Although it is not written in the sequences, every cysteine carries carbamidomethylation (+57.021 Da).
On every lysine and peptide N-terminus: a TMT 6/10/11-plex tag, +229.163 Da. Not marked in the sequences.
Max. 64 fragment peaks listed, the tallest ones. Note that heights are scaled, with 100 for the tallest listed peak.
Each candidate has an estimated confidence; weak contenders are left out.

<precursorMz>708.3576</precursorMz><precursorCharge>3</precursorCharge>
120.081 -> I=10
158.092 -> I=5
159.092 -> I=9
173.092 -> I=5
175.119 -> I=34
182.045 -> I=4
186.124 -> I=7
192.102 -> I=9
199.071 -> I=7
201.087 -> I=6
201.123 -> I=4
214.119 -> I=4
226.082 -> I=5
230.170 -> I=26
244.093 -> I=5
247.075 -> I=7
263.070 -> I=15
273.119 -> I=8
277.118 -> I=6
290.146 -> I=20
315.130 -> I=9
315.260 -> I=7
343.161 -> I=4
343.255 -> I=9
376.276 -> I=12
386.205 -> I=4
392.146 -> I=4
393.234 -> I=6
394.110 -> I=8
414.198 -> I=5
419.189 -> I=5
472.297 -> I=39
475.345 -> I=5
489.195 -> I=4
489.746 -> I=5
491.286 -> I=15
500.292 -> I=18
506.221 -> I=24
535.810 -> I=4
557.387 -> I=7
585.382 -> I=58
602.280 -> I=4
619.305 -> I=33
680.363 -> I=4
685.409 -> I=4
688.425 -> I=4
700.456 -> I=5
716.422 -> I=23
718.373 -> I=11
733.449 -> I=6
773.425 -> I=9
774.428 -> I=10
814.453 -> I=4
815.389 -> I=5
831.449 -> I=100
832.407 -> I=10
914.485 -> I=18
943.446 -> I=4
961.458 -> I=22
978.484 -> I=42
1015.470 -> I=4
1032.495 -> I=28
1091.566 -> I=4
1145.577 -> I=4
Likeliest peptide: LELMDM[Oxidation]IAENVLSEDR, high, 99%
PTMs: oxidation on M6
Formula: C86[13C]4H152N21[15N]O32S2
Calculated mass: 2122.0489 Da
Precursor error: +1.0 ppm
Share of listed intensity explained: 79%
Protein: Vacuolar protein sorting-associated protein 33A (Vps33a, Q63615)
Taxon: Rattus norvegicus
Stretches of unproven order: E9-N10
Labelled peaks:
120.081 -> I=10 <?>
158.092 -> I=5 <y1-NH3>
159.092 -> I=9 <?>
173.092 -> I=5 <internal-AE-CO>
175.119 -> I=34 <y1>
182.045 -> I=4 <?>
186.124 -> I=7 <internal-NV-CO>
192.102 -> I=9 <?>
199.071 -> I=7 <?>
201.087 -> I=6 <internal-AE>
201.123 -> I=4 <internal-LS>
214.119 -> I=4 <internal-NV>
226.082 -> I=5 <internal-EN-H2O>
230.170 -> I=26 <whole tag>
244.093 -> I=5 <internal-EN>
247.075 -> I=7 <internal-MD>
263.070 -> I=15 <internal-DM[Oxidation]>
273.119 -> I=8 <y2-NH3>
277.118 -> I=6 <?>
290.146 -> I=20 <y2>
315.130 -> I=9 <internal-AEN>
315.260 -> I=7 <a1>
343.161 -> I=4 <internal-ENV>
343.255 -> I=9 <b1>
376.276 -> I=12 <?>
386.205 -> I=4 <?>
392.146 -> I=4 <?>
393.234 -> I=6 <?>
394.110 -> I=8 <internal-MDM[Oxidation]>
414.198 -> I=5 <internal-AENV>
419.189 -> I=5 <y3>
472.297 -> I=39 <b2>
475.345 -> I=5 <?>
489.195 -> I=4 <y4-NH3>
489.746 -> I=5 <?>
491.286 -> I=15 <?>
500.292 -> I=18 <?>
506.221 -> I=24 <y4>
535.810 -> I=4 <?>
557.387 -> I=7 <a3>
585.382 -> I=58 <b3>
602.280 -> I=4 <y5-NH3>
619.305 -> I=33 <y5>
680.363 -> I=4 <?>
685.409 -> I=4 <?>
688.425 -> I=4 <a4>
700.456 -> I=5 <?>
716.422 -> I=23 <b4>
718.373 -> I=11 <y6>
733.449 -> I=6 <?>
773.425 -> I=9 <?>
774.428 -> I=10 <?>
814.453 -> I=4 <?>
815.389 -> I=5 <y7-NH3>
831.449 -> I=100 <b5>
832.407 -> I=10 <?>
914.485 -> I=18 <b6-CH4SO>
943.446 -> I=4 <y8-H2O>
961.458 -> I=22 <y8>
978.484 -> I=42 <b6>
1015.470 -> I=4 <y9-NH3>
1032.495 -> I=28 <y9>
1091.566 -> I=4 <b7>
1145.577 -> I=4 <y10>

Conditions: The material is from Rattus norvegicus. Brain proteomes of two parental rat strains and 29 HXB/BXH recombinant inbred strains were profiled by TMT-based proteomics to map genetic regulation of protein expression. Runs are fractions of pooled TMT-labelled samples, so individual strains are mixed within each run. The sample: material: whole brain. Digestion was done with trypsin. Instrument used: Orbitrap Fusion. Fragmentation used: HCD.